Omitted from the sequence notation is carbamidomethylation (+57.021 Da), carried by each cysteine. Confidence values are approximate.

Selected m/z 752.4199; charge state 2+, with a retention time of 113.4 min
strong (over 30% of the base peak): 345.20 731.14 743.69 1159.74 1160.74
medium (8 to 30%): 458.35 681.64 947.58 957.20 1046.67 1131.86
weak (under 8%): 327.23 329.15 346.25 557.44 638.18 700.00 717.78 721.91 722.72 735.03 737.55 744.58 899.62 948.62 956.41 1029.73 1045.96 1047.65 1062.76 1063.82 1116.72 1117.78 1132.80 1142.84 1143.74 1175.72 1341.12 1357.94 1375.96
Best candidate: (carb)-VWIYRGEVLPTK (90%)
PTMs: carbamylation on the N-terminus | Chemical formula: C71H110N18O18 | Mass error: +0.5 ppm | Protein match: Small ribosomal subunit protein uS3 (rpsC, P21465) | Residues: 199-210
Assignments: 1159.74 (b9) | 1160.74 (b9 M+1) | 345.20 (y3) | 743.69 (precursor-H2O(2+)) | 1046.67 (b8) | 947.58 (b7) | 681.64 (y11(2+)) | 458.35 (y4) | 1047.65 (b8 M+1) | 1062.76 (y9) | 557.44 (y5) | 327.23 (y3-H2O) | 1357.94 (b11) | 1142.84 (b9-NH3) | 948.62 (b7 M+1) | 899.62 (y8) | 1029.73 (b8-NH3) | 1175.72 (y10) | 329.15 (b2)

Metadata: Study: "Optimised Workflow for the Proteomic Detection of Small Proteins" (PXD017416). Sample species: Bacillus subtilis subsp. subtilis str. 168. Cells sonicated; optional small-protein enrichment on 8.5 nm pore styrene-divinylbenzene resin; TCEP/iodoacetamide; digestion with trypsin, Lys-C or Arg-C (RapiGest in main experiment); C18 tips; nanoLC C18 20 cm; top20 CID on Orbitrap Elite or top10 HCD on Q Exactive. The sample: strain: 168 trp+; material: cells; extract: Lys-C digest; method: LTQ Orbitrap Elite, CID. Enzyme: trypsin. Acquired with CID fragmentation. Expect fragment mass errors of up to 0.5 m/z.